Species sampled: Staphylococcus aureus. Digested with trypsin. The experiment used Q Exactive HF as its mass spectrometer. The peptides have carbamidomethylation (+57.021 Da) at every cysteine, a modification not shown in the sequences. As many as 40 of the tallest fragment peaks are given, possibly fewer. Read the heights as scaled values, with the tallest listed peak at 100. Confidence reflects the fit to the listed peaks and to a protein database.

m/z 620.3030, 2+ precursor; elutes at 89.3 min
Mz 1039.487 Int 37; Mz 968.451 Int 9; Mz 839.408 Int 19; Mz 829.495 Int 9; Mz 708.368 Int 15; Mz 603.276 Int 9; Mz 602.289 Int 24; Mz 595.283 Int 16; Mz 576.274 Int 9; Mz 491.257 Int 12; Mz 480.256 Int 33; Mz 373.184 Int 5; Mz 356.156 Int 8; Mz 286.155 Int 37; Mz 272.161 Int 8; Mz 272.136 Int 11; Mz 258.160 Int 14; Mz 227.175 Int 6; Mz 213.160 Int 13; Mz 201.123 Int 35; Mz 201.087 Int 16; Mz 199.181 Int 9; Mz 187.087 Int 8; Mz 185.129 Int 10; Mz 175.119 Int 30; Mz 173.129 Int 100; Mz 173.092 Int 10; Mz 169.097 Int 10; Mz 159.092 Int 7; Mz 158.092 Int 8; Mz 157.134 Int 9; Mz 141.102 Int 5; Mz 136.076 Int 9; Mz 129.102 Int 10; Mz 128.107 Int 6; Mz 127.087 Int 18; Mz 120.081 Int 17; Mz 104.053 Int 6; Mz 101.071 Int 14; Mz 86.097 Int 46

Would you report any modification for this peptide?
No reportable modification.

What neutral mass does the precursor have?
1238.591 Da, which is the difference m/z − 1.00728 multiplied by 2.

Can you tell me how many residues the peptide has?
Number of residues: 11.

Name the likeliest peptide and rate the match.
TVAEMIDAFSR
Confidence: 99%
Lower-ranked matches: none found

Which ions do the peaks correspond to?
175.119 → y(1)
480.256 → y(4)
595.283 → y(5)
708.368 → y(6)
839.408 → y(7)
968.451 → y(8)
1039.487 → y(9)
201.123 → b(2)
272.161 → b(3)
158.092 → y(1)-17
173.129 → a(2)
173.092 → int. AE-28
201.087 → int. AE
86.097 → imm(L/I)
104.053 → imm(M)
120.081 → imm(F)

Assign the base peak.
The peak at m/z 173.129 is assigned to a(2), which represents the first 2 residues (TV), charge 1+, minus CO.